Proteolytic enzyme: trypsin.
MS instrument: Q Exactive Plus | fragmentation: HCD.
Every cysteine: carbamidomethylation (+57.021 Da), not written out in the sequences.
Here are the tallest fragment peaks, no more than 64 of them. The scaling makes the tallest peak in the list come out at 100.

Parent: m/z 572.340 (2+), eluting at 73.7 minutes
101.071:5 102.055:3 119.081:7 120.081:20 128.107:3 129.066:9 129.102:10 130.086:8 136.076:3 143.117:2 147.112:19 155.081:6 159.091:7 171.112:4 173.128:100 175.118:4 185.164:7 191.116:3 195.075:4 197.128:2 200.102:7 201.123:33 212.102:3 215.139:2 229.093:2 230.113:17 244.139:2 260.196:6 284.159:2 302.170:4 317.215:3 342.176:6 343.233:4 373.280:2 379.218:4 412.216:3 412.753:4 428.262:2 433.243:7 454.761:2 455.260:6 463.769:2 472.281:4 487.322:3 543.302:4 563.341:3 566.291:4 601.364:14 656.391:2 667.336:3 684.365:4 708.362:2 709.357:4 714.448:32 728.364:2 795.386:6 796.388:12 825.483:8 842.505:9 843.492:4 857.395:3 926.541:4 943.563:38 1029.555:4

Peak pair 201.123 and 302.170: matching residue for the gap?
The spacing comes out at 101.047. That corresponds to threonine (T), residue mass 101.048.

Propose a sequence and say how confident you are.
SITQLNNLIK [99%]

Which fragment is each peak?
147.112: y1+, 260.196: y2+, 373.280: y3+, 487.322: y4+, 601.364: y5+, 714.448: y6+, 842.505: y7+, 943.563: y8+, 472.281: y8++, 201.123: b2+, 302.170: b3+, 129.102: y1-H2O+, 130.086: y1-NH3+, 825.483: y7-NH3+, 463.769: y8-NH3++, 284.159: b3-H2O+, 412.216: b4-H2O+, 173.128: a2+, 197.128: IT-H2O internal, 212.102: TQ-H2O internal, 215.139: IT internal, 229.093: NN internal, 230.113: TQ internal, 342.176: LNN internal, 455.260: LNNL internal, 101.071: immonium Q

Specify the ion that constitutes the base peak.
m/z 173.128 is identified as a2+, representing the first 2 residues (SI), charge 1+, minus CO.

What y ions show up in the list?
y1, y2, y3, y4, y5, y6, y7 and y8.

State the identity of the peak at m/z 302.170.
The ion b3+ accounts for m/z 302.170: the first 3 residues (SIT), charge 1+.

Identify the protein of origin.
CYRIA/CYRIB Rac1 binding domain-containing protein (Mp_5g00460, A0AAF6BDG3), residues 60 to 69.